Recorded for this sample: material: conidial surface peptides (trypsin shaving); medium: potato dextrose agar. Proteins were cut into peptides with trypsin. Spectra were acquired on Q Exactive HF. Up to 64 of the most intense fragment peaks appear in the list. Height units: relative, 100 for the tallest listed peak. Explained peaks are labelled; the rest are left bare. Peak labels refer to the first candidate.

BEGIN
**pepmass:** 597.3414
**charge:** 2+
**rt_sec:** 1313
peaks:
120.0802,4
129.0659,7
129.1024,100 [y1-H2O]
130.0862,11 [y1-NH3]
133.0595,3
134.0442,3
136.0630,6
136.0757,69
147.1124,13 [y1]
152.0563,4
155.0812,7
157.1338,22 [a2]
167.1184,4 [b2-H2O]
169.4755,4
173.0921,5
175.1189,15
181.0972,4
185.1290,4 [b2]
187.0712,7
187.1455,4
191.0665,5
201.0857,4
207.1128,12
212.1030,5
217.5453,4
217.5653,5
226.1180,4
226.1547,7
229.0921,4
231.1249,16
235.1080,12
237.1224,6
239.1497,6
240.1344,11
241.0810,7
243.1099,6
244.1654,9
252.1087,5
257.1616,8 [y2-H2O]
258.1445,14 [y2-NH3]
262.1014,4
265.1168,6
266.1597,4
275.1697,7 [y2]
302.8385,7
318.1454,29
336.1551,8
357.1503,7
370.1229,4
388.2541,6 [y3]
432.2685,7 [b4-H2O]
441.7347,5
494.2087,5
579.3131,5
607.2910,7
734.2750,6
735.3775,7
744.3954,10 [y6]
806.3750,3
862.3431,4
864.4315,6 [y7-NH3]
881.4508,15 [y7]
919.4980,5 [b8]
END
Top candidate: AIKHNNQLQK - very strong
Theoretical neutral mass: 1192.6677 Da
Error: +0.5 ppm
Share of listed intensity explained: 38%
Bond coverage: 6 of 9
Stretches of unproven order: A1-I2, N5-Q7